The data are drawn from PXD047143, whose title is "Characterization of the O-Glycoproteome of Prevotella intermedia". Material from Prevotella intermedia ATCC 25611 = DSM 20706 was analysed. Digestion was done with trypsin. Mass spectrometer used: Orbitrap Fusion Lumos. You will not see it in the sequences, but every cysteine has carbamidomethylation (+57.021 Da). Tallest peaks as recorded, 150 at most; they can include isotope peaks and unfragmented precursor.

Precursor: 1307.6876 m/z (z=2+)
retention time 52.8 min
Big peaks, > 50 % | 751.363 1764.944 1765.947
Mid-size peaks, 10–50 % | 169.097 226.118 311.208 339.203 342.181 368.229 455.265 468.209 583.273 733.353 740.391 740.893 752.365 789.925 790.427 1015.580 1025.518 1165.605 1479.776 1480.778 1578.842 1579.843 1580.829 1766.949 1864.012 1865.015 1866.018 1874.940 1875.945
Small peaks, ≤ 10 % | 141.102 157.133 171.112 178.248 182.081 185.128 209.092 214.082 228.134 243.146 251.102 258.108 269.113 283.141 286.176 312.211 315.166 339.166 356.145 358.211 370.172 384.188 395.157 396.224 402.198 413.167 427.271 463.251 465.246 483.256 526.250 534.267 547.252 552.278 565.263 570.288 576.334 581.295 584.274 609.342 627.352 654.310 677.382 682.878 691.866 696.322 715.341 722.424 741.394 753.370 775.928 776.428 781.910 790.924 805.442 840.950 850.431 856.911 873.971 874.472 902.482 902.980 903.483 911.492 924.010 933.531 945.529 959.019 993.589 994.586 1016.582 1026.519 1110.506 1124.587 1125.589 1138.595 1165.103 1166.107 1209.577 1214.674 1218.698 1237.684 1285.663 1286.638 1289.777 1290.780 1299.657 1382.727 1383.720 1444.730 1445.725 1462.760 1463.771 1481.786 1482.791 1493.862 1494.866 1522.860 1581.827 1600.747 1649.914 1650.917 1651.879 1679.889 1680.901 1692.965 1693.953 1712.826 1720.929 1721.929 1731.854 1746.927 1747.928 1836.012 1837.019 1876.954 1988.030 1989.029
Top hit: IATPPFLPRPQVGFQDVPAGIGSSY (99%)
Modified residues: none
Monoisotopic mass: 2613.3591 Da
Mass error: +0.6 ppm
Intensity explained: 55%
Cleavages seen: 16 of 24
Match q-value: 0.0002
From protein: Na(+)-translocating NADH-quinone reductase subunit F (nqrF, A0A2A6EE71)
Residues: 234-258
Neutral mass: 2613.361 Da
Residues the ladder does not order: I1-A2, P4-F6, P8-R9, P10-Q11, V12-Q15
Fragment annotation:
- 182.081: y1
- 269.113: y2
- 356.145: y3
- 413.167: y4
- 526.250: y5
- 583.273: y6
- 654.310: y7
- 751.363: y8
- 850.431: y9
- 1874.940: y18
- 1988.030: y19
- 1165.103: y22^2
- 185.128: b2
- 286.176: b3
- 627.352: b6
- 993.589: b9
- 1218.698: b11
- 1649.914: b15
- 1764.944: b16
- 1864.012: b17
- 251.102: y2-H2O
- 395.157: y4-H2O
- 565.263: y6-H2O
- 733.353: y8-H2O
- 609.342: b6-H2O
- 722.424: b7-H2O
- 1746.927: b16-H2O
- 873.971: b16-H2O^2
- 157.133: a2
- 1836.012: a17
- 226.118: int(PAG)
- 228.134: int(GIG)
- 315.166: int(GIGS)
- 339.203: int(PAGI)
- 342.181: int(PPF)
- 358.211: int(PFL)
- 396.224: int(PAGIG)
- 455.265: int(PPFL)
- 483.256: int(PAGIGS)
- 584.274: y6+i
- 752.365: y8+i
- 753.370: y8+2i
- 874.472: b16-H2O^2+i
- 994.586: b9+i
- 1165.605: y22^2+i
- 1166.107: y22^2+2i
- 1650.917: b15+i
- 1747.928: b16-H2O+i
- 1765.947: b16+i
- 1766.949: b16+2i
- 1837.019: a17+i
- 1865.015: b17+i
- 1866.018: b17+2i
- 1875.945: y18+i
- 1876.954: y18+2i
- 1989.029: y19+i